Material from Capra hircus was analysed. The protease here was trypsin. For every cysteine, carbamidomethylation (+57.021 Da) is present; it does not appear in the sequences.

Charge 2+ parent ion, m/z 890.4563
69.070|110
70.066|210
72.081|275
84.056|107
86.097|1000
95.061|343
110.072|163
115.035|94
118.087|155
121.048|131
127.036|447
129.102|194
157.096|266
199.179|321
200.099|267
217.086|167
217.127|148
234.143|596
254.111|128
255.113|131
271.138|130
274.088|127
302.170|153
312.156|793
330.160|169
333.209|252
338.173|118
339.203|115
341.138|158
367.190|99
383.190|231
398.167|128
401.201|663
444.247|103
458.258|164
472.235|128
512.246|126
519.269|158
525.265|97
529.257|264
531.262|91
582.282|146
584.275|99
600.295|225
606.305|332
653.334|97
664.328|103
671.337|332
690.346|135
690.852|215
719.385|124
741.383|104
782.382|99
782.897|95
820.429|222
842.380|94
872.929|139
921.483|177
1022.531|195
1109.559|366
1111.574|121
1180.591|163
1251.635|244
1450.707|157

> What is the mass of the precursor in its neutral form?
Neutral mass: 1778.898 Da; formula: (m/z − 1.00728) × 2.

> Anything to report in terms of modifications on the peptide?
No.

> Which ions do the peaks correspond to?
V immonium: 72.081
L/I immonium: 86.097
y1-H2O: 129.102
internal AQ: 200.099
y2: 234.143
internal AQA: 271.138
a3: 302.170
b3-H2O: 312.156
b3: 330.160
y3: 333.209
b4-H2O: 383.190
b4: 401.201
y5: 519.269
b5: 529.257
b6-H2O: 582.282
b6: 600.295
y6: 606.305
b7-H2O: 653.334
b7: 671.337
y14++: 690.346
y14++ isotope: 690.852
y7: 719.385
y8: 820.429
b9-NH3: 842.380
y9: 921.483
y10: 1022.531
y11: 1109.559
y12: 1180.591
y13: 1251.635
y15: 1450.707

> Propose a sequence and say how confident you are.
DTIAQAASTTTISDAVSK
Probability: 0.99

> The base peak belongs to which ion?
Assignment for m/z 86.097: L/I immonium, i.e. the immonium ion of leucine or isoleucine.